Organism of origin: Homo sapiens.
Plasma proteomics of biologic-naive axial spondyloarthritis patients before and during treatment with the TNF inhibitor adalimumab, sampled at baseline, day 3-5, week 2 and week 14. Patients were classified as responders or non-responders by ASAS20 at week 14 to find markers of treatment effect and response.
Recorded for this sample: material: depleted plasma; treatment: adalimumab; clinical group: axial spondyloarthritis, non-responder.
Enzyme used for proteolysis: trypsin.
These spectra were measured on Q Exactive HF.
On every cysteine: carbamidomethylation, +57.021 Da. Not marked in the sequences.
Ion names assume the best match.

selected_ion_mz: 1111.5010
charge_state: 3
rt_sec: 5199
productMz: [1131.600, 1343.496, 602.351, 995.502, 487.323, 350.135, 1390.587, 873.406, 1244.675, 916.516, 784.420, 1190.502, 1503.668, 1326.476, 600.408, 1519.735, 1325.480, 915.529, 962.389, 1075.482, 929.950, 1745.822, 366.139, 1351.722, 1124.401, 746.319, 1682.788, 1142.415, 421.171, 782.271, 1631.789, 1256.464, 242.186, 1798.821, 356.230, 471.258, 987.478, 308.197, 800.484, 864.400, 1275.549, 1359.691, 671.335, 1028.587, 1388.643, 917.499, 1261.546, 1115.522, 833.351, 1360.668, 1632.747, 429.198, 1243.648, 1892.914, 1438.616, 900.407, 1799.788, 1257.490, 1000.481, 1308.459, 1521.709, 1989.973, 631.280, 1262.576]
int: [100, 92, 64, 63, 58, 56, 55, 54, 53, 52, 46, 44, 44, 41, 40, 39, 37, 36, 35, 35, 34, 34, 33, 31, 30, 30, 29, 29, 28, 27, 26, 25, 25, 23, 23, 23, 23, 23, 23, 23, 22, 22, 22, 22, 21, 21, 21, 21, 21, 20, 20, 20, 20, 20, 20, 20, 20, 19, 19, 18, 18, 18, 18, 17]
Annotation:
- y4, 487.323
- y5, 600.408
- y7, 800.484
- y8, 915.529
- y9, 1028.587
- y11, 1244.675
- y12, 1359.691
- y13, 1519.735
- y14, 1682.788
- y16, 1892.914
- y17, 1989.973
- y17++, 995.502
- b3, 350.135
- b4, 421.171
- b7, 782.271
- b10, 1142.415
- b11, 1256.464
- b12, 1343.496
- y6-H2O++, 356.230
- y12-H2O++, 671.335
- b10-H2O, 1124.401
- b12-H2O, 1325.480
- b12-NH3, 1326.476
- int. LK, 242.186
- int. PPL, 308.197
- int. EIDA, 429.198
- int. PPLY, 471.258
- int. PPLYCD, 746.319
What it could be:
1. SDFASNCCSINSPPLYCDSEIDAELKNIL [0.99]
PTMs: only the fixed ones
Theoretical neutral mass: 3331.4683 Da
Share of listed intensity explained: 46%
Cleavages seen: 16 of 28
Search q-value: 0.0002
Source protein: Vitamin D-binding protein (GC, P02774)
Location: 446-474
Organism: Homo sapiens
Peptide ends: one end was not made by the enzyme
Stretches of unproven order: S1-F3, S5-C7, C8-I10, P14-L15, S19-E20, A23-E24, K26-L29